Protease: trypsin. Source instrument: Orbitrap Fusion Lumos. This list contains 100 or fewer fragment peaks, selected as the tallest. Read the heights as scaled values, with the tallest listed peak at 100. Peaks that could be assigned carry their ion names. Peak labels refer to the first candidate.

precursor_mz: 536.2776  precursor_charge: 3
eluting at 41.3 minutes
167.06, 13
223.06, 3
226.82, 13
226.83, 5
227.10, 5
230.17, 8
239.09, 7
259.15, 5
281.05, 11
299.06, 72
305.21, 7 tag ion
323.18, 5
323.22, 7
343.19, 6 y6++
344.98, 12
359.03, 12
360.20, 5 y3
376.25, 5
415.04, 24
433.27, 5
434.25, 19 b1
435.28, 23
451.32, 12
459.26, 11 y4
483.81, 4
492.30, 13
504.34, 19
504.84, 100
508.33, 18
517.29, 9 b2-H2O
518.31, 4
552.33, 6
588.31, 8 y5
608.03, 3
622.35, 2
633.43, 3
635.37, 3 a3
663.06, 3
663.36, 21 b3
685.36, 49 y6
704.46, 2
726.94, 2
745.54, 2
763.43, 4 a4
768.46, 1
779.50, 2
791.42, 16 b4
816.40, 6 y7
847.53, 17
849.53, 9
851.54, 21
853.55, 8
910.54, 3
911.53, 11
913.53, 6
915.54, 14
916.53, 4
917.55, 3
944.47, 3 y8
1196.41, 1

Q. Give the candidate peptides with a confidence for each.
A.
  [+304.2071]-ETQQMPEVGQR	0.99